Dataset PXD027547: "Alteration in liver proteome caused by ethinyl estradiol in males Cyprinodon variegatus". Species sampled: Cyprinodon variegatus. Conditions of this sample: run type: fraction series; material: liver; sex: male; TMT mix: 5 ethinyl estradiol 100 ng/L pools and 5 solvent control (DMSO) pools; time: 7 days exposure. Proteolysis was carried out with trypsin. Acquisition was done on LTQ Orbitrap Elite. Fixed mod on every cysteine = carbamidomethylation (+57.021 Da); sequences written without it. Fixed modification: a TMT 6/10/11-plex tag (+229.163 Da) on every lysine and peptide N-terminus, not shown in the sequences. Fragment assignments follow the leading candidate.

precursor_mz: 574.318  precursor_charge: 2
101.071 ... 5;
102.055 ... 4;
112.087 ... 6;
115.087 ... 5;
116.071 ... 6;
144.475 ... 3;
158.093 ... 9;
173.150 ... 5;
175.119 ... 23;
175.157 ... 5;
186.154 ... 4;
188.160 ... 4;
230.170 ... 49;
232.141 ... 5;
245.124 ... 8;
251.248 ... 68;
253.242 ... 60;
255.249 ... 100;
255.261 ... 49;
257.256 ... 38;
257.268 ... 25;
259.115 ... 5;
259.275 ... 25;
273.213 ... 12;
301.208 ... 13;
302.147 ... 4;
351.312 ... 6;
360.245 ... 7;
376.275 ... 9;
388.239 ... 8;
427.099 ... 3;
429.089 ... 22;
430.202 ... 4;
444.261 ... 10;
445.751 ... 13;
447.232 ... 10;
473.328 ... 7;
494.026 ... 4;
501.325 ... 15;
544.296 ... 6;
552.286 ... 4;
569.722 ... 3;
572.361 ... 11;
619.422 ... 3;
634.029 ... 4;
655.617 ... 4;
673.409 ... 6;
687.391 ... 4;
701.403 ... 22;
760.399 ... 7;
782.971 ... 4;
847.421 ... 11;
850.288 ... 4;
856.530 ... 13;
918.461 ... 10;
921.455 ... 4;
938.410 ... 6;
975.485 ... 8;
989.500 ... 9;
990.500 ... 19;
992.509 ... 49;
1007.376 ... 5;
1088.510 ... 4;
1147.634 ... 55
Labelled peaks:
y1 175.12
y4 447.23
y7 760.40
y8 847.42
b1 301.21
b2 388.24
b3 501.33
b4 572.36
b5 701.40
y1-NH3 158.09
y2-NH3 245.12
y3-NH3 302.15
y4-NH3 430.20
a1 273.21
a2 360.25
a3 473.33
a5 673.41
prec 1147.63
imm(Q) 101.07
imm(E) 102.06
imm(R-NH3) 112.09
whole tag 230.17
Proposed peptides: {"ASLAEQGSR": "firm, 99%"}
Calculated monoisotopic mass: 1146.6196 Da; Share of listed intensity explained: 32%; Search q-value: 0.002; Protein's organism: Cyprinodon variegatus; Precursor neutral mass: 1146.621 Da